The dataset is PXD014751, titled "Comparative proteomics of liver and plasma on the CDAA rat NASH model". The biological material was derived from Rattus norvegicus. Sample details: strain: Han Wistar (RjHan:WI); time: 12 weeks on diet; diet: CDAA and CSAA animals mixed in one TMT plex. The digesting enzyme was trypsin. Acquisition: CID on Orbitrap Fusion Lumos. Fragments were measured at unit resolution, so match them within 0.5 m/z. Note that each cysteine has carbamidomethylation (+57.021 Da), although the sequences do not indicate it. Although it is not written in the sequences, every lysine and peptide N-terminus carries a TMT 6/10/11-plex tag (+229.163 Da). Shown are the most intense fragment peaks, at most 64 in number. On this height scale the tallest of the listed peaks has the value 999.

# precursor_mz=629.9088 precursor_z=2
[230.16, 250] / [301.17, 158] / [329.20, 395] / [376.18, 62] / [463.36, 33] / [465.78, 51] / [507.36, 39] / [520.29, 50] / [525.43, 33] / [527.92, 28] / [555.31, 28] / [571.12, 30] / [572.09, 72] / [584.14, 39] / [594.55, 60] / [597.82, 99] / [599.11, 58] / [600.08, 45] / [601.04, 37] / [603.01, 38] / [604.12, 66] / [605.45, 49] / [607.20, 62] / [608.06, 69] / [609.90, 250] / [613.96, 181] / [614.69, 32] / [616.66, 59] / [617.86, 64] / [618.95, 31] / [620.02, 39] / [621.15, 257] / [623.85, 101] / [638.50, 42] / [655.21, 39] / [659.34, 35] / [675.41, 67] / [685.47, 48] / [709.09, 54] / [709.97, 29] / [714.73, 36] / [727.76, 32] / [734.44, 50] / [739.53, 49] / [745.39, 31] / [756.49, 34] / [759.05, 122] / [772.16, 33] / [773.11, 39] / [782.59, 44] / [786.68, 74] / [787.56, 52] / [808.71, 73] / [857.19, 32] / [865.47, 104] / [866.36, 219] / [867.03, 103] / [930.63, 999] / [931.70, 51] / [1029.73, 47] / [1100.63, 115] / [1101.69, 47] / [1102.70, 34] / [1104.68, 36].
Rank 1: VPVITGSK, very strong, 98%
Molecular formula: C52[13C]8H105N11[15N]2O15
Calculated monoisotopic mass: 1257.8062 Da
Error: -2.5 ppm
Explained intensity: 37%
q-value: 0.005
Measured neutral mass: 1257.803 Da
Marked peaks: 376.18 (y1); 463.36 (y2); 520.29 (y3); 734.44 (y5); 930.63 (y7); 329.20 (b1); 525.43 (b3); 638.50 (b4); 739.53 (b5); 507.36 (b3-H2O); 865.47 (b7-H2O); 301.17 (a1); 931.70 (y7 iso1)